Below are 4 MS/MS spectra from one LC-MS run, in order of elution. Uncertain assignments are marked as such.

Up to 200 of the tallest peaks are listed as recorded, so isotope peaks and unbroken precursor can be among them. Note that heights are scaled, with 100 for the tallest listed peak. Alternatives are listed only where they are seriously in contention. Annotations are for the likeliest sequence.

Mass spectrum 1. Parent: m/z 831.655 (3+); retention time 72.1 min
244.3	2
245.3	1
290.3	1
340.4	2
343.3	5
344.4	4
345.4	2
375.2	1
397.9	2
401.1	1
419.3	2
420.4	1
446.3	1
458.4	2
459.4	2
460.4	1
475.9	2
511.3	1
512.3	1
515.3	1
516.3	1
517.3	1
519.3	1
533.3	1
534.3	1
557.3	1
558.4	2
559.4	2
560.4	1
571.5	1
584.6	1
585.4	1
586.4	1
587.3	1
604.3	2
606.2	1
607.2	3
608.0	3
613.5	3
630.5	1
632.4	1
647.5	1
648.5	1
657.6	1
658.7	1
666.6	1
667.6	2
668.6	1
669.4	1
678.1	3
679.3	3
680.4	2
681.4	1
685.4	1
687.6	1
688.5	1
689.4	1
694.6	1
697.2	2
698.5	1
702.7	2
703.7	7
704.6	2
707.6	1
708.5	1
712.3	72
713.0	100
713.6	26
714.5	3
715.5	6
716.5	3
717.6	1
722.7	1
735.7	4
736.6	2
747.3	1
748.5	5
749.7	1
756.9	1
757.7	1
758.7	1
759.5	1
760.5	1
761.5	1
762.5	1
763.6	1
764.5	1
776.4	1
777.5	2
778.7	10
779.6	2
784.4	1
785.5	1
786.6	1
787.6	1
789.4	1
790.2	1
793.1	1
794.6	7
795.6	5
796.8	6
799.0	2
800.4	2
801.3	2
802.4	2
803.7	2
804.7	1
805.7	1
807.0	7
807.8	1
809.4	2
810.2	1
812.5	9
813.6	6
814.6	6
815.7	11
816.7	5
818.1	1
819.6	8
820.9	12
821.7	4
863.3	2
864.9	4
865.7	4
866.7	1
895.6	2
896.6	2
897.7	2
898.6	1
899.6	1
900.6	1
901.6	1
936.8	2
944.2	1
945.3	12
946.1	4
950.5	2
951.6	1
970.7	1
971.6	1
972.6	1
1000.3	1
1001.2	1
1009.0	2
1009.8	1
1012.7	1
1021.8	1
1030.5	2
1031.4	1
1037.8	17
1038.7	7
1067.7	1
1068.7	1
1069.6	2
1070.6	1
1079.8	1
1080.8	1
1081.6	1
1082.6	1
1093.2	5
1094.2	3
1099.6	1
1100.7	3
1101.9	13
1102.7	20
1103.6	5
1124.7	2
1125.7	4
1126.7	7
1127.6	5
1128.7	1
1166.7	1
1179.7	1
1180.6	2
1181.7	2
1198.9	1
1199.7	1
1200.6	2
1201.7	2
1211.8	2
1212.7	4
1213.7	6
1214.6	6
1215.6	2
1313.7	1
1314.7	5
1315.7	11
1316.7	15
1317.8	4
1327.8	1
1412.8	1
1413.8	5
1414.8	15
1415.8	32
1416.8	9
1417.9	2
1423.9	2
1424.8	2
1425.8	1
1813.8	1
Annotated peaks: y5^2 = 340.4; y8 +GVD = 950.5; y11^2 +GFA = 613.5; y12^2 +E = 678.1; y14^2 +C[+57.0215]D = 815.7; y15^2 +V = 864.9; y16^2 +C[+57.0215] = 945.3; y18^2 +GQ = 1037.8; y19^2 +E = 1101.9; b3 +C[+57.0215]EE = 419.3; y8 13C = 951.6
ID: C[+57.0215]EEGQC[+57.0215]VC[+57.0215]DEGFAGVDC[+57.0215]SEKR picked at isotope +1
Conf.: 30%
Alternatives: something unlisted 70%

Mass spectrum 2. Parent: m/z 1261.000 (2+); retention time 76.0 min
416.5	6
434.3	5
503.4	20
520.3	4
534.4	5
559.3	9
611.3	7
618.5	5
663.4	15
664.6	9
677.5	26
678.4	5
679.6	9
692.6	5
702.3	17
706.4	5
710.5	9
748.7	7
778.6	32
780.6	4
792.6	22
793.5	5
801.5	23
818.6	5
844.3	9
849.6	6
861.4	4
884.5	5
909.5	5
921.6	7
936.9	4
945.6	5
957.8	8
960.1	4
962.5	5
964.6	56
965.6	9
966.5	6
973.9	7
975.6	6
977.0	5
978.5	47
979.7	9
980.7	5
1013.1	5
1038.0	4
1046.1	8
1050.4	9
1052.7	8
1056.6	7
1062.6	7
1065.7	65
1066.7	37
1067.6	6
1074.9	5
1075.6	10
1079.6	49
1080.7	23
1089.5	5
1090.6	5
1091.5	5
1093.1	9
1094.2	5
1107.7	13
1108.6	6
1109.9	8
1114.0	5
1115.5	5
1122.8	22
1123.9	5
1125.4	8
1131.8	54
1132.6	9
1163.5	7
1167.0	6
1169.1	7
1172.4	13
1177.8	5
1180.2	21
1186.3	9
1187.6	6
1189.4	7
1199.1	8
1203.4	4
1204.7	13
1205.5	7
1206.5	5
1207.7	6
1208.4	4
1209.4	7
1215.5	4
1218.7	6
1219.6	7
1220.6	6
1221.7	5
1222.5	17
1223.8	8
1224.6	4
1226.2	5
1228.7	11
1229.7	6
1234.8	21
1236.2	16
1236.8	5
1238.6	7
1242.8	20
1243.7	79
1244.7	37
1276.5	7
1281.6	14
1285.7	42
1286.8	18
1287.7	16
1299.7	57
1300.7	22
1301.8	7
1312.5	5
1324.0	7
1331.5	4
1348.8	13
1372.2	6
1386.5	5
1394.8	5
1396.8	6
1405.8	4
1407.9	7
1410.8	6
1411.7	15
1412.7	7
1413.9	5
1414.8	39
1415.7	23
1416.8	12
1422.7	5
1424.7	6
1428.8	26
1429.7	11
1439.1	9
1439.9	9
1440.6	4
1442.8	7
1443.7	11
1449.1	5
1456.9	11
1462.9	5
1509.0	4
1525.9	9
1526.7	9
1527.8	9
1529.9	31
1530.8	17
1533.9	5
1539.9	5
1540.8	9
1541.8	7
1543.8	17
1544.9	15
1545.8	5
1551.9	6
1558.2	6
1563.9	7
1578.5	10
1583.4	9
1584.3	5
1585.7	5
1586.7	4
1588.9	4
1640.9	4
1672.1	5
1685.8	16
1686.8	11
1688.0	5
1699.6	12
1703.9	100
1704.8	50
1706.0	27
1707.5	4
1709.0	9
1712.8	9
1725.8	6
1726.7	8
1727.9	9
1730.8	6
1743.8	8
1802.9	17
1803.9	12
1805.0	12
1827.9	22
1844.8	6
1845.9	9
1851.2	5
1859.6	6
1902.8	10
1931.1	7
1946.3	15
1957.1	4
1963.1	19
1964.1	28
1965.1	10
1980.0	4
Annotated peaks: y3 +QLR = 416.5; y4 +S = 503.4; y5 +C[+57.0215] = 663.4; y6 +D = 778.6; y7 +E[+14.0157] = 921.6; y9 +TG = 1079.6; y10 +Y = 1242.8; y11 +G = 1299.7; y12 +E = 1428.8; y13 +D = 1543.8; y14 +C[+57.0215] = 1703.9; y15 +V = 1802.9; y17^2 +QC[+57.0215] = 1046.1; y19^2 +NG = 1131.8; b5 = 559.3; b7 +C[+57.0215]V = 818.6; b10 +C[+57.0215]DE = 1222.5; b15 = 1743.8; y9-NH3 = 1062.6; y12-H2O = 1410.8; y12-NH3 = 1411.7; y14-H2O = 1685.8; b7-NH3 = 801.5; b9-H2O = 1075.6; b12-H2O = 1424.7; b15-H2O = 1725.8; b15-NH3 = 1726.7; y8 or b8 = 978.5; y9 13C = 1080.7; y11 13C = 1300.7; y12-NH3 13C = 1412.7; y12 13C = 1429.7; y13 13C = 1544.9; y14-H2O 13C = 1686.8; y14 13C = 1704.8; y15 13C = 1803.9
ID: C[+57.0215]VNGQC[+57.0215]VC[+57.0215]DEGYTGE[+14.0157]DC[+57.0215]SQLR
Conf.: 40%
Alternatives: C[+57.0215]VNGQC[+57.0215]VC[+57.0215]DE[+14.0157]GYTGEDC[+57.0215]SQLR 25%; C[+57.0215]VNGQC[+57.0215]VC[+57.0215]D[+14.0157]EGYTGEDC[+57.0215]SQLR 10%; C[+57.0215]VNGQC[+57.0215]VC[+57.0215]DEGYTGED[+14.0157]C[+57.0215]SQLR 5%; something unlisted 20%
These differ only in where the modification sits.

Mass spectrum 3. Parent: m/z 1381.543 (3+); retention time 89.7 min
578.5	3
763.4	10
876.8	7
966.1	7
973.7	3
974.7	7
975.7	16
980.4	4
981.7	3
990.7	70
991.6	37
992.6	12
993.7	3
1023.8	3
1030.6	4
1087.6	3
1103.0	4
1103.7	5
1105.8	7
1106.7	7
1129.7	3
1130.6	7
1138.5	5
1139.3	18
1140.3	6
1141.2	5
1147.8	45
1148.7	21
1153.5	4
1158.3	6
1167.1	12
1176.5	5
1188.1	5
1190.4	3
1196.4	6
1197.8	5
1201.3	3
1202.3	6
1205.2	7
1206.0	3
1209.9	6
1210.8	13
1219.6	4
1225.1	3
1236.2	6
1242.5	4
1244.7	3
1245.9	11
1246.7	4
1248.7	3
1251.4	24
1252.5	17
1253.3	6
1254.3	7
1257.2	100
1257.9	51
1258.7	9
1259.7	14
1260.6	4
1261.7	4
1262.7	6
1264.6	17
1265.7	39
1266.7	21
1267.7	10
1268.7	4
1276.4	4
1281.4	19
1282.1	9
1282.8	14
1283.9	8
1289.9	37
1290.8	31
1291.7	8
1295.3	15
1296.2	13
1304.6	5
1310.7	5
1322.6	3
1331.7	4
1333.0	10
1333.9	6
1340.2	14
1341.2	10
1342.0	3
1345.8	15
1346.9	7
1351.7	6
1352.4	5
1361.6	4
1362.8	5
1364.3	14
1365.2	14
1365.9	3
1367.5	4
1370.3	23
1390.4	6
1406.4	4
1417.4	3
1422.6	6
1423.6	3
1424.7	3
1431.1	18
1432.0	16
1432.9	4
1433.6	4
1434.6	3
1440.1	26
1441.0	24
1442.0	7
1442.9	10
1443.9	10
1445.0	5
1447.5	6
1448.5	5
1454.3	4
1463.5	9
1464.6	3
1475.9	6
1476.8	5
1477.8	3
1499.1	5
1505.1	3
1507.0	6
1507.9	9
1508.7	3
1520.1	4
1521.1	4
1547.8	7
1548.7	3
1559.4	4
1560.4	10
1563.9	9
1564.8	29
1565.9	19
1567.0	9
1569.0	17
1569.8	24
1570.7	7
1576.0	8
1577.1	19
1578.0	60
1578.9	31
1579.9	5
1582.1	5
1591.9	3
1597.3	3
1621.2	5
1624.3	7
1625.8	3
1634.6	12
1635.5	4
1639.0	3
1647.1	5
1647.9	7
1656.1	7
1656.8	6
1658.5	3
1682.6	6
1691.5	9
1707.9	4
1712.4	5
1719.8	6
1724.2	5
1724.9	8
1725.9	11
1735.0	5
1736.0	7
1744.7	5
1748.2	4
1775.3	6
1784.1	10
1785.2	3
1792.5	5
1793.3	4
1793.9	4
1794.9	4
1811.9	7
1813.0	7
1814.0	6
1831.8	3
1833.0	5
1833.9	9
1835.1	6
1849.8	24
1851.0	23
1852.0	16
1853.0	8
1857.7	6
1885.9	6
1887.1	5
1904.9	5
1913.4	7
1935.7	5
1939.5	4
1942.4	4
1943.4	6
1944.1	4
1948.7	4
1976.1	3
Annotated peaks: y5 = 578.5; y7 +GQ = 763.4; y9 +NL = 990.7; y11 +C[+57.0215]N[+0.9840] = 1265.7; y14 +PSD = 1564.8; y15 +C[+57.0215] = 1724.9; y16 +S = 1811.9; y20^2 = 1147.8; y26^2 = 1442.9; y28^2 +HE = 1576.0; y33^3 = 1257.2; b9 = 1130.6; b10 +E = 1259.7; b16 = 1849.8; b27^2 = 1577.1; y10-H2O = 1087.6; b22^2 or y23^2 = 1289.9; y9 13C = 991.6; b10 13C = 1260.6; y11 13C = 1266.7; y14 13C = 1565.9; y15 13C = 1725.9; y16 13C = 1813.0; b16 13C = 1851.0
ID: C[+57.0215]VDGQC[+57.0215]IC[+57.0215]HEGFTGLDC[+57.0215]GQHSC[+57.0215]PSDC[+57.0215]N[+0.9840]NLGQC[+57.0215]VSGR
Conf.: 80%
Alternatives: C[+57.0215]VDGQC[+57.0215]IC[+57.0215]HEGFTGLDC[+57.0215]GQHSC[+57.0215]PSDC[+57.0215]NN[+0.9840]LGQC[+57.0215]VSGR 5%; something unlisted 15%
These differ only in where the modification sits.

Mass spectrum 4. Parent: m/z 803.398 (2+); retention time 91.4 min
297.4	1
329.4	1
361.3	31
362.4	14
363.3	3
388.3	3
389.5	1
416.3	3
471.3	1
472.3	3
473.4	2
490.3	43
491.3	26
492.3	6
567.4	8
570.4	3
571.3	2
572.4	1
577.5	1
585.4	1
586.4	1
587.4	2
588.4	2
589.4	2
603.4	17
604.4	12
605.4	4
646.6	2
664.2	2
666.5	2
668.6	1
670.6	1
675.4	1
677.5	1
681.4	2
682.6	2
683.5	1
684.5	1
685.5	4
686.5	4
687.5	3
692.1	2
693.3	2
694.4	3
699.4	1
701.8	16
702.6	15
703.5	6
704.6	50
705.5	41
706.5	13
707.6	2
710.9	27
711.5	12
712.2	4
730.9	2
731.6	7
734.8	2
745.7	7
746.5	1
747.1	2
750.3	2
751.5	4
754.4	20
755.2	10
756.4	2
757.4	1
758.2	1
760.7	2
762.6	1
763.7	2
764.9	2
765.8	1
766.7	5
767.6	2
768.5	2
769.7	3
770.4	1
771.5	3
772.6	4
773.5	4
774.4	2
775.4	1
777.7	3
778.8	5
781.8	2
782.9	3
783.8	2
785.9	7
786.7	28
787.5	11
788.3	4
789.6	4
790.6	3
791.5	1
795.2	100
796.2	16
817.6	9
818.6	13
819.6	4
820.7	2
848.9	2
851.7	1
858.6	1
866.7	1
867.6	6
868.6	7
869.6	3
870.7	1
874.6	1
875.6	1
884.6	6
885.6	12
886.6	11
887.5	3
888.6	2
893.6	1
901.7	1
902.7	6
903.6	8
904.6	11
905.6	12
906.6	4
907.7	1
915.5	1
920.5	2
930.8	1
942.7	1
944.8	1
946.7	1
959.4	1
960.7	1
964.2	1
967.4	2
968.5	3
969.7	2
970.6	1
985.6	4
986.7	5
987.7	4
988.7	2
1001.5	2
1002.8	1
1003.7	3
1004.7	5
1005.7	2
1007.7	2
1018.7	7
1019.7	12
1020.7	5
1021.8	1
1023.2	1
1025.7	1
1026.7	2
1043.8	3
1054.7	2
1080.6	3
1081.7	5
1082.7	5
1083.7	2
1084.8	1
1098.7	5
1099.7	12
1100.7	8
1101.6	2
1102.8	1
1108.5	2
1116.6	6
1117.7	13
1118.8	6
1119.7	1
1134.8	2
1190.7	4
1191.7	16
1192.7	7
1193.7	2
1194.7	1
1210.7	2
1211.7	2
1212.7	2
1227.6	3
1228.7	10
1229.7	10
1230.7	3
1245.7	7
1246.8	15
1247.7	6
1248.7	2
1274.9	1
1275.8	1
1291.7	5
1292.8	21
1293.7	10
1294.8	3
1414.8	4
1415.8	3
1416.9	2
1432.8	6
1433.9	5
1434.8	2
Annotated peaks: y2 +WR = 361.3; y3 +E = 490.3; y4 +L = 603.4; y5 +T = 704.6; y6 +I = 817.6; y7 +S = 904.6; y8 +N = 1018.7; y9 +D[+57.0215] = 1190.7; y10 +T = 1291.7; b4 = 416.3; b5 +D[+57.0215] = 588.4; b8 +NSI = 902.7; b9 +T = 1003.7; b10 +L = 1116.6; b11 +E = 1245.7; b5-H2O = 570.4; b7-H2O = 771.5; b8-H2O = 884.6; b8-NH3 = 885.6; b9-H2O = 985.6; b10-H2O = 1098.7; b10-NH3 = 1099.7; b11-H2O = 1227.6; b11-NH3 = 1228.7; b12-NH3 = 1414.8; a4 = 388.3; b10-NH3 13C = 1100.7; b11-NH3 13C = 1229.7; b12-NH3 13C = 1415.8
ID: VSQTD[+57.0215]NSITLEWR
Conf.: 90%
Formula: C68H108N20O25
Bonds covered: 9 of 12
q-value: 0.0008

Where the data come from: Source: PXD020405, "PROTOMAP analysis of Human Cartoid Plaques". This one is from Homo sapiens. Conditions of this sample: material: carotid atherosclerotic plaque tissue; clinical group: carotid atherosclerosis; method: SDS-PAGE in-gel tryptic digest, label-free LC-MS/MS; fraction: gel band 1. The proteins were cleaved with trypsin. Fragment ions were generated by CID. Expect fragment mass errors of up to 0.5 m/z.